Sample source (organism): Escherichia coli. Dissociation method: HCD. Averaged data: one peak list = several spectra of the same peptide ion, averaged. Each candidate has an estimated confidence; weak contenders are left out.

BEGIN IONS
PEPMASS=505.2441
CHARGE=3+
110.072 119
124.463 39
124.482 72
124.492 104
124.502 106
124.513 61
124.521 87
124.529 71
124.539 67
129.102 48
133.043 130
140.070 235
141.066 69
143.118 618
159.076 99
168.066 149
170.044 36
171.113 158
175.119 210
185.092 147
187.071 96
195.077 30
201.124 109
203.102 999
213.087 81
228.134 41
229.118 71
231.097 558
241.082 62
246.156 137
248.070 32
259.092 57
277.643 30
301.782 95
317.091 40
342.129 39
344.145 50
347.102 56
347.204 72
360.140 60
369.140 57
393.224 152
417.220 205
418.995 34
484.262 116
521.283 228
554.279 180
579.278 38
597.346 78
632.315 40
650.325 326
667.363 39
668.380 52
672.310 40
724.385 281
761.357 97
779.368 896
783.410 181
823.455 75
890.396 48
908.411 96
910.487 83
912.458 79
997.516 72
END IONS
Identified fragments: a2+ at 143.118, y7+ at 724.385, y1+ at 175.119, y4+ at 417.220, y5+ at 554.279, b2+ at 171.113, imm C(cam) at 133.043, imm H at 110.072, y9+ at 910.487, y8+ at 823.455, y10+ at 997.516, int GEC[Carbamidomethyl] at 347.102, b3+ at 228.134, y13++ at 672.310, y6+ at 667.363, y11++ at 579.278, y5++ at 277.643
Assignment: AVGEC[Carbamidomethyl]SSVGLHGANR (0.99)
Explained intensity: 27%; Protein match: Fumarate reductase flavoprotein subunit (frdA, P00363); Taxon: Escherichia coli; Stretches of unproven order: A1-V2, G12-N14